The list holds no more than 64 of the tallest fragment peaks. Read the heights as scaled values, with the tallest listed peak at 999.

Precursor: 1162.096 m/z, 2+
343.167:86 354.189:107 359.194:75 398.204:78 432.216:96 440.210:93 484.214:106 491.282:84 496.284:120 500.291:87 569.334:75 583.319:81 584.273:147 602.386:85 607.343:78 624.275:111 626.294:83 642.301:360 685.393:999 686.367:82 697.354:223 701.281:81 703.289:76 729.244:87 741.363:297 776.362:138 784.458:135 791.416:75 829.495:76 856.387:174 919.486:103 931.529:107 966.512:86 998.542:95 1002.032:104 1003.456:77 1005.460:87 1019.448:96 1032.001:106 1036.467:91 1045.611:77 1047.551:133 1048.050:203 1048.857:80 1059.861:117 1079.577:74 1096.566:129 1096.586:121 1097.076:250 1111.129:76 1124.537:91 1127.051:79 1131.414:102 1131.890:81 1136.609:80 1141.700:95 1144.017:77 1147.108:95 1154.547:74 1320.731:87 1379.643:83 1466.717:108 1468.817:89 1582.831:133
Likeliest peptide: MPPSASAVDFFQ[Deamidated]LFVPDNVLK, 90%
PTMs: deamidation on Q12 | Calculated mass: 2322.1606 Da | Share of listed intensity explained: 40% | Bonds covered: 10 of 20 | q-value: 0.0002 | Species: Homo sapiens | Neutral mass: 2322.177 Da | Order not fixed by the main ion series: P3-A5, S6-A7, F11-L13, P16-K21
What each peak is: 484.214 = b5, 624.275 = b7-H2O, 642.301 = b7, 685.393 = y6, 741.363 = b8, 784.458 = y7, 856.387 = b9, 931.529 = y8, 1003.456 = b10, 1048.050 = y19^2, 1096.566 = y20^2, 1097.076 = y20^2 M+1, 1320.731 = y11, 1582.831 = y13

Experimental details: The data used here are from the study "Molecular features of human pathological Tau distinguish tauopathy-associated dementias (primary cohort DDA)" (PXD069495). The sample was taken from Homo sapiens. Sample details: material: cerebral cortex; clinical group: Alzheimer disease; extract: sarkosyl-insoluble fraction. Protein cleavage by trypsin. These spectra were measured on timsTOF Pro.